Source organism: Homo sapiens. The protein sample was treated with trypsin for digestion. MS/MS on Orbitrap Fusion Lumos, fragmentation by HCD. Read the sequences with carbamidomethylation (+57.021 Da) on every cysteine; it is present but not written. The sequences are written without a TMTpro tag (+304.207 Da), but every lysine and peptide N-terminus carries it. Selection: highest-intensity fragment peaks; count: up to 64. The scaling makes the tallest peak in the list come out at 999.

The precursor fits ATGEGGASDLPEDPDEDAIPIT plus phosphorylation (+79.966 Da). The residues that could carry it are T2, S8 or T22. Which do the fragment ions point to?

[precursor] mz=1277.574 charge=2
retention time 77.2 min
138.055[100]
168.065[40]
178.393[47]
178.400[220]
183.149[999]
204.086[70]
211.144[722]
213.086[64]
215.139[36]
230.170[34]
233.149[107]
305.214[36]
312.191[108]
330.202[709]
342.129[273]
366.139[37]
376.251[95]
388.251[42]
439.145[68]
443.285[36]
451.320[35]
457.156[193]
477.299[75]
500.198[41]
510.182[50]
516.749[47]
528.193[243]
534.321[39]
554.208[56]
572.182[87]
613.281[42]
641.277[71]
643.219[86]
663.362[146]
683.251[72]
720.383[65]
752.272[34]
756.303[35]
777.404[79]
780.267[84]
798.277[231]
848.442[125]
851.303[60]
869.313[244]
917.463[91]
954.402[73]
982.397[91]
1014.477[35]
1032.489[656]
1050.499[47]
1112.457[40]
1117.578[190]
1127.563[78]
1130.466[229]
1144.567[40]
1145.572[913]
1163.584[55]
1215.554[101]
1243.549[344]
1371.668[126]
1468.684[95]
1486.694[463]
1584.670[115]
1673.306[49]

S8 carries the modification: ATGEGGAS(ph)DLPEDPDEDAIPIT. A modification at S8 accounts for b(4) at 663.362, b(6) at 777.404 and b(7) at 848.442, whereas one at T2 does not. Evidence: y(3) at 330.202, b(9) at 1130.466 and b(10) at 1243.549. Fits S8. Does not fit T22.

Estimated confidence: 99%
Matched peaks:
- 233.15: y(2) +IT
- 330.20: y(3) +P
- 443.29: y(4) +I
- 376.25: b(1) +A
- 477.30: b(2) +T
- 534.32: b(3) +G
- 663.36: b(4) +E
- 720.38: b(5) +G
- 777.40: b(6) +G
- 848.44: b(7) +A
- 1130.47: b(9) +S(ph)D
- 1243.55: b(10) +L
- 1584.67: b(13) +PED
- 215.14: y(2)-H2O
- 312.19: y(3)-H2O
- 917.46: b(8)-H3PO4
- 1032.49: b(9)-H3PO4
- 1112.46: b(9)-H2O
- 1145.57: b(10)-H3PO4
- 1371.67: b(12)-H3PO4
- 1486.69: b(13)-H3PO4
- 1215.55: a(10)
- 183.15: int LP-CO
- 211.14: int LP
- 213.09: int DP
- 342.13: int PED
- 457.16: int EDPD
- 528.19: int PDEDA
- 554.21: int PEDPD
- 641.28: int PDEDAI
- 683.25: int PEDPDE
- 305.21: tag ion